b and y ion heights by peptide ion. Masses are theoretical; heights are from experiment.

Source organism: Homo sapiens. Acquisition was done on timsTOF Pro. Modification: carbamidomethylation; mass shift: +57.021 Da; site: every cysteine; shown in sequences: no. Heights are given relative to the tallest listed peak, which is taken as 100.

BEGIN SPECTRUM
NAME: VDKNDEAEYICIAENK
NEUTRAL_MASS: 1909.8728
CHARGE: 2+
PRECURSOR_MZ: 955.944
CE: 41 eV
Ion m/z	rel. int.	label
261.156	29	y2
390.198	52	y3
457.241	60	b4
461.235	100	y4
572.267	49	b5
574.320	33	y5
701.310	26	b6
734.350	38	y6
772.347	47	b7
847.434	33	y7
901.390	76	b8
1010.498	25	y8
1064.453	46	b9
1139.540	44	y9
1177.537	10	b10
1210.577	31	y10
1339.620	22	y11
1568.690	34	y13
END SPECTRUM

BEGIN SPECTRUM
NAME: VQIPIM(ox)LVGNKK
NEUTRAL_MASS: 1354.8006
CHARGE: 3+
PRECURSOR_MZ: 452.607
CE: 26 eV
Ion m/z	rel. int.	label
228.134	26	b2
275.208	26	y2
329.716	26	y6++
341.218	40	b3
389.251	24	y3
403.234	44	y7++
438.271	49	b4
446.272	47	y4
459.776	28	y8++
508.302	100	y9++
545.341	54	y5
551.355	38	b5
564.844	35	y10++
605.355	28	b11++
628.873	28	y11++
658.425	36	y6
698.391	19	b6
805.460	43	y7
918.544	19	y8
1015.597	31	y9
END SPECTRUM

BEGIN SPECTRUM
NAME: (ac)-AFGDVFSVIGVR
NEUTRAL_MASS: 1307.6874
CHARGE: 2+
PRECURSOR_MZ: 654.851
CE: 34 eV
Ion m/z	rel. int.	label
261.123	100	b2
331.209	57	y3
433.172	25	b4
444.293	10	y4
532.240	41	b5
543.361	47	y5
630.393	71	y6
777.462	48	y7
876.530	21	y8
991.557	26	y9
1048.579	42	y10
1195.647	20	y11
END SPECTRUM

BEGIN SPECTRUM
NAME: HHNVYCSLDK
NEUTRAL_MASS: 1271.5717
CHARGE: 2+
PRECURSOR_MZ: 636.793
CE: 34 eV
Ion m/z	rel. int.	label
262.140	81	y2
275.125	100	b2
375.224	78	y3
389.168	19	b3
462.256	86	y4
488.236	59	b4
622.286	66	y5
651.300	36	b5
785.350	85	y6
811.330	41	b6
884.418	29	y7
898.362	21	b7
998.461	78	y8
1011.447	14	b8
1126.474	45	b9
1135.520	41	y9
END SPECTRUM

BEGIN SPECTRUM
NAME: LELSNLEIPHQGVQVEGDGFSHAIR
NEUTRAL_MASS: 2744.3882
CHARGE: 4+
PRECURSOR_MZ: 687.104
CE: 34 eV
Ion m/z	rel. int.	label
243.134	65	b2
288.203	52	y2
394.214	100	y7++
496.299	51	y4
557.293	50	b5
583.331	35	y5
594.294	65	y11++
658.323	27	y12++
666.351	32	b12++
670.377	12	b6
730.399	63	y6
787.421	12	y7
868.927	51	y16++
902.448	42	y8
917.453	85	y17++
959.469	63	y9
973.995	31	y18++
1038.516	52	y19++
1088.512	52	y10
1095.059	12	y20++
1152.080	80	y21++
1187.580	21	y11
1195.596	53	y22++
1315.639	56	y12
END SPECTRUM

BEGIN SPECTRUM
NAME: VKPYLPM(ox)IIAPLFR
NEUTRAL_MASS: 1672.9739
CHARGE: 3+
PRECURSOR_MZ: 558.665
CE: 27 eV
Ion m/z	rel. int.	label
349.715	44	b6++
423.233	45	b7++
435.271	40	y3
479.775	23	b8++
488.287	49	b4
532.324	97	y4
537.312	47	y9++
593.854	50	y10++
601.371	38	b5
603.361	100	y5
716.445	55	y6
723.913	49	y12++
829.529	66	y7
845.459	41	b7
958.543	27	b8
976.565	7	y8
1073.618	27	y9
1186.702	7	y10
END SPECTRUM

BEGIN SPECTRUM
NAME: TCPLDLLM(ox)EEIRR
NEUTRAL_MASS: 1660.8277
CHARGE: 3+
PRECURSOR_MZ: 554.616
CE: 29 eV
Ion m/z	rel. int.	label
262.086	27	b2
359.138	13	b3
425.216	48	y6++
444.304	24	y3
481.758	57	y7++
538.300	33	y8++
573.347	34	y4
595.814	55	y9++
652.356	40	y10++
700.882	100	y11++
702.389	30	y5
849.425	24	y6
962.509	24	y7
END SPECTRUM

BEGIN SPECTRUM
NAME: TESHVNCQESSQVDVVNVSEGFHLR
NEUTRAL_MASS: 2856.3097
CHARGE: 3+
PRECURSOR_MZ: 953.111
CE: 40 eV
Ion m/z	rel. int.	label
288.203	20	y2
425.262	37	y3
455.188	38	b4
472.751	61	y8++
529.773	48	y9++
543.219	31	b9++
554.257	52	b5
572.330	26	y4
579.307	64	y10++
628.841	100	y11++
629.352	35	y5
668.300	21	b6
686.354	57	y12++
694.281	7	b12++
735.889	29	y13++
743.815	29	b13++
758.394	8	y6
801.328	21	b14++
828.331	45	b7
843.434	43	y15++
845.426	70	y7
850.863	50	b15++
944.495	41	y8
951.471	37	y17++
956.389	9	b8
957.418	36	b17++
1006.953	27	b18++
1058.538	33	y9
1085.432	9	b9
1095.516	27	y19++
1114.990	34	b20++
1143.501	29	b21++
1157.606	62	y10
1172.464	27	b10
1256.675	16	y11
1259.496	9	b11
1371.702	54	y12
1387.554	15	b12
1486.623	35	b13
1700.718	9	b15
END SPECTRUM

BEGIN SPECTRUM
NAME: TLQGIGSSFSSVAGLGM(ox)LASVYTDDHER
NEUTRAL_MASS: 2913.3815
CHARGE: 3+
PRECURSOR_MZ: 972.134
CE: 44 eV
Ion m/z	rel. int.	label
304.162	34	y2
343.198	29	b3
400.219	72	b4
441.220	21	y3
468.196	7	y7++
513.303	44	b5
517.731	58	y8++
556.247	6	y4
561.247	28	y9++
570.325	29	b6
596.765	55	y10++
657.357	30	b7
671.274	31	y5
726.825	44	y12++
744.389	7	b8
755.336	36	y13++
772.322	23	y6
811.878	34	y14++
840.388	68	y15++
875.907	37	y16++
891.457	30	b9
925.441	29	y17++
935.385	38	y7
968.957	42	y18++
978.489	7	b10
1034.454	34	y8
1065.521	28	b11
1121.486	64	y9
1129.523	48	y21++
1164.589	32	b12
1173.039	31	y22++
1192.523	6	y10
1201.550	100	y23++
1235.627	7	b13
1258.092	21	y24++
1286.603	26	y25++
1305.607	19	y11
1350.632	39	y26++
1452.642	53	y12
1509.664	50	y13
END SPECTRUM

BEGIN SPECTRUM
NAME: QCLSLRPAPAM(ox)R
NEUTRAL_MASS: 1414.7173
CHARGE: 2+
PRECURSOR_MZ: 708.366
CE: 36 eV
Ion m/z	rel. int.	label
402.181	92	b3
489.213	66	b4
490.244	42	y4
658.334	100	y6
758.398	52	b6
926.488	33	b8
1094.578	58	b10
END SPECTRUM

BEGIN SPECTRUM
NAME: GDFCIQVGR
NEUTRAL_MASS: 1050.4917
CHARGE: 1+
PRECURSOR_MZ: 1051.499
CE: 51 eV
Ion m/z	rel. int.	label
320.124	95	b3
331.209	16	y3
459.267	82	y4
480.155	54	b4
593.239	75	b5
721.297	69	b6
732.382	52	y6
820.366	34	b7
879.451	100	y7
END SPECTRUM

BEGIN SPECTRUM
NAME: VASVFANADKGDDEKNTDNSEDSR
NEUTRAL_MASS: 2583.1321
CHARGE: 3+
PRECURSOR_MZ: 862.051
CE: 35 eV
Ion m/z	rel. int.	label
258.145	67	b3
262.151	59	y2
357.213	65	b4
377.178	44	y3
504.282	69	b5
519.210	30	y9++
575.319	66	b6
583.258	41	y10++
593.253	45	y5
647.779	81	y11++
689.362	12	b7
705.292	50	y12++
707.295	100	y6
710.323	54	b14++
822.322	49	y7
831.392	56	b16++
855.364	50	y15++
912.878	61	y16++
923.370	12	y8
939.429	34	b18++
948.396	62	y17++
1005.418	41	y18++
1037.413	39	y9
1040.936	46	y19++
1104.488	22	b21++
1114.470	58	y20++
1162.001	27	b22++
1164.005	34	y21++
1205.517	48	b23++
1207.521	50	y22++
END SPECTRUM

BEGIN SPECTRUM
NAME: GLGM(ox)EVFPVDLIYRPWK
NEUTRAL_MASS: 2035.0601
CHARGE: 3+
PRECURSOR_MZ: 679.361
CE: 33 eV
Ion m/z	rel. int.	label
375.170	74	b4
430.245	52	y3
488.292	27	y7++
504.212	39	b5
586.346	72	y4
595.340	67	y9++
643.866	94	y10++
717.401	100	y11++
749.409	40	y5
750.349	12	b7
831.456	62	y13++
847.402	45	b8
862.493	49	y6
933.485	24	y15++
975.577	49	y7
1061.497	49	b10
1090.604	62	y8
1286.726	31	y10
END SPECTRUM

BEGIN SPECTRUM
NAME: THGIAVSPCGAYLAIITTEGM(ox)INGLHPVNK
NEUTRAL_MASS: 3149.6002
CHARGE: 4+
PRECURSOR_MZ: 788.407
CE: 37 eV
Ion m/z	rel. int.	label
261.156	58	y2
296.135	66	b3
360.224	34	y3
409.219	20	b4
457.277	58	y4
462.224	36	b9++
480.257	56	b5
490.735	29	b10++
526.253	61	b11++
569.805	17	y10++
579.325	70	b6
594.336	47	y5
598.316	42	y11++
607.785	49	b12++
664.327	58	b13++
666.357	89	b7
699.845	100	b14++
713.361	47	y13++
756.387	32	b15++
763.410	17	b8
763.885	28	y14++
764.441	8	y7
812.929	32	b16++
820.427	95	y15++
876.969	46	y16++
878.484	38	y8
912.488	56	y17++
913.977	72	b18++
923.440	10	b9
969.030	24	y18++
980.462	38	b10
991.568	27	y9
1050.562	24	y19++
1051.499	32	b11
1114.591	44	y21++
1195.625	48	y11
1214.562	30	b12
1243.133	8	y23++
1324.668	17	y12
END SPECTRUM